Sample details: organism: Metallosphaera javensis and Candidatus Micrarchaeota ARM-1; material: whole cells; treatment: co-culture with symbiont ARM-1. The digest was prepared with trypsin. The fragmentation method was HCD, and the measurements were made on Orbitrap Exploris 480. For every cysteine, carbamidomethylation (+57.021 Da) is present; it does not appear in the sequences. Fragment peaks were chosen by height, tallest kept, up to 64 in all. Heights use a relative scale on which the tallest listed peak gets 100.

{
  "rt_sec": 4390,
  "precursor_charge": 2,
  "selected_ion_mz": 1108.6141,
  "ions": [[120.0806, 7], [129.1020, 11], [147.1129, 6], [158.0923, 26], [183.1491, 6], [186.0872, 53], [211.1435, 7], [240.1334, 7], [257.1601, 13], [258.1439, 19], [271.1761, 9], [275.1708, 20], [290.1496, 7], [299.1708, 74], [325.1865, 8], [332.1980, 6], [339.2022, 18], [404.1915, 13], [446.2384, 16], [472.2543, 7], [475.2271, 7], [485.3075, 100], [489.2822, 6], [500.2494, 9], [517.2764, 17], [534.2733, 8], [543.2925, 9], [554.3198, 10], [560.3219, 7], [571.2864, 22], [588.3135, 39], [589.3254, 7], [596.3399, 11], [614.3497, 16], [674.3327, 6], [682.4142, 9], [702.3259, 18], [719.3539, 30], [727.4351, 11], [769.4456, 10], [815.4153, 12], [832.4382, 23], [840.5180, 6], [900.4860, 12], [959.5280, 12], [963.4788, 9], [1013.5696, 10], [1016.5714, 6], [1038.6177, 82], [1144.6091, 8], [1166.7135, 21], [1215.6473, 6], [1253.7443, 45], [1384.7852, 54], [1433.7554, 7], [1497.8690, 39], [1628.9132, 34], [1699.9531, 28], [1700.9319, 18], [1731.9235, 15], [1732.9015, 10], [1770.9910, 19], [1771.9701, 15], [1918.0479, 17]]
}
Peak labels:
y1 +K 147.1129
y2 +Q 275.1708
y4 +PL 485.3075
y5 +E 614.3497
y6 +L 727.4351
y7 +L 840.5180
y9 +PT 1038.6177
y10 +K 1166.7135
y11 +S 1253.7443
y12 +M 1384.7852
y13 +L 1497.8690
y14 +M 1628.9132
y15 +A 1699.9531
y16 +A 1770.9910
y17 +F 1918.0479
y17 2+ 959.5280
b2 +NA 186.0872
b3 +I 299.1708
b4 +F 446.2384
b5 +A 517.2764
b6 +A 588.3135
b7 +M 719.3539
b8 +L 832.4382
b9 +M 963.4788
b16 1731.9235
y1-H2O 129.1020
y2-H2O 257.1601
y2-NH3 258.1439
y5-H2O 596.3399
b5-NH3 500.2494
b6-NH3 571.2864
b7-NH3 702.3259
b8-NH3 815.4153
a2 158.0923
a3 271.1761
a5 489.2822
a6 560.3219
int PL-CO 183.1491
int PL 211.1435
int FAA 290.1496
int AIF 332.1980
int PLQ 339.2022
int PTLLE 554.3198
imm(F) 120.0806
Top hit: NAIFAAMLMSKPTLLEPLQK 99%
Chemical formula: C101H170N24O27S2
Mass error: +1.3 ppm
Matched intensity: 85%
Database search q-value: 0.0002
Residues the ladder does not order: N1-A2, P12-T13, P17-L18